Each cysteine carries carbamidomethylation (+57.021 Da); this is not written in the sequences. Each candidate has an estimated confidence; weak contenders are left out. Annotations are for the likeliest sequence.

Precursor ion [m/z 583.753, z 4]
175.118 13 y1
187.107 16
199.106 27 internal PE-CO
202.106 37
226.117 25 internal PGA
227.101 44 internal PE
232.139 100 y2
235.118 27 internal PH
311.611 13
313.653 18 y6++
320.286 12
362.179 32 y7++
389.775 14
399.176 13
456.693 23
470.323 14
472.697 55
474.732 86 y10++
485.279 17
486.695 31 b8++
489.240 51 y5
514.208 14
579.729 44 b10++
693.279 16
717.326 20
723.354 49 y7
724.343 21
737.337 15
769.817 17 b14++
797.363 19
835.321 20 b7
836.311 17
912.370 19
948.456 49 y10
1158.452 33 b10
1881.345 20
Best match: MDDTRTDHADPEPGAPHAADGR
Estimated probability: 90%
Molecular formula: C93H142N32O37S
Monoisotopic mass: 2330.9934 Da
Share of listed intensity explained: 64%
From protein: Putative octaheme cytochrome c (NITMOv2_1281, A0A0K2GA08)
Residues: 1-22
Protein's organism: Nitrospira moscoviensis
Precursor neutral mass: 2330.983 Da
Residues whose order the peaks leave open: M1-D7, A9-D10, P11-E12, P13-G14, A18-D20

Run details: The sample derives from Nitrospira moscoviensis. The digest was prepared with trypsin. What were the spectra measured on? Q Exactive.